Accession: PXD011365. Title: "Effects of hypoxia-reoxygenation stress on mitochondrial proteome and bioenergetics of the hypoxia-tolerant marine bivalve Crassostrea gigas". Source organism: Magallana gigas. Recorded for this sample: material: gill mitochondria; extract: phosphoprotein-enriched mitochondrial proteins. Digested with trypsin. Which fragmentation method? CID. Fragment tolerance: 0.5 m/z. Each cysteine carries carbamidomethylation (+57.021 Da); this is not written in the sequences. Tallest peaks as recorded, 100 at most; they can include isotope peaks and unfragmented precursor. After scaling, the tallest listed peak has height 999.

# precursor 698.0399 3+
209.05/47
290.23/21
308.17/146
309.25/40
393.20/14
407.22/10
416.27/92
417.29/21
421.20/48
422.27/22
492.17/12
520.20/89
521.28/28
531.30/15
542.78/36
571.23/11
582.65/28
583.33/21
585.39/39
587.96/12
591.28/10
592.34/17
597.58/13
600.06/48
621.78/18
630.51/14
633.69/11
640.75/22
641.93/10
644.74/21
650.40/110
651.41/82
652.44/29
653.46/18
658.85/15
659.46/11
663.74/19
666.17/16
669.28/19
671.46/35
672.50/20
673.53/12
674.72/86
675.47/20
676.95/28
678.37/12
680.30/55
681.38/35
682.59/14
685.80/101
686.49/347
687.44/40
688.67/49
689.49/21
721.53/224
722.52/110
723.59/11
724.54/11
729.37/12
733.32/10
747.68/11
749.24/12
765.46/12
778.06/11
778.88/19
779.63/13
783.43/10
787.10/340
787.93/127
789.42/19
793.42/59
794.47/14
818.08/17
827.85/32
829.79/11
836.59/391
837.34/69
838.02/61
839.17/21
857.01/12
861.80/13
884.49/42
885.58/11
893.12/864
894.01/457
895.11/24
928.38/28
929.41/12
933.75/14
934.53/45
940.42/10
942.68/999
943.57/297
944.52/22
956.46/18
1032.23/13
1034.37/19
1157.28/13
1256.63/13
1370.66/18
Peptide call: AHVIVMAATNRPNSVDGALR
Estimated confidence: very strong
Other possibilities: none found
Modified residues: none
Molecular formula: C88H150N30O27S
Matched intensity: 57%
Assignments: {"416.27": "y4", "928.38": "y9", "542.78": "y10(2+) +R", "600.06": "y11(2+) +N", "650.40": "y12(2+) +T", "685.80": "y13(2+) +A", "721.53": "y14(2+) +A", "787.10": "y15(2+) +M", "836.59": "y16(2+) +V", "893.12": "y17(2+) +I", "942.68": "y18(2+) +V", "674.72": "y19(3+) +H", "209.05": "b2 +AH", "308.17": "b3 +V", "421.20": "b4 +I", "520.20": "b5 +V", "793.42": "b8 +MAA", "676.95": "y13-18(2+)", "290.23": "b3-18", "417.29": "y4 isotope", "521.28": "b5 isotope", "794.47": "b8 isotope", "929.41": "y9 isotope"}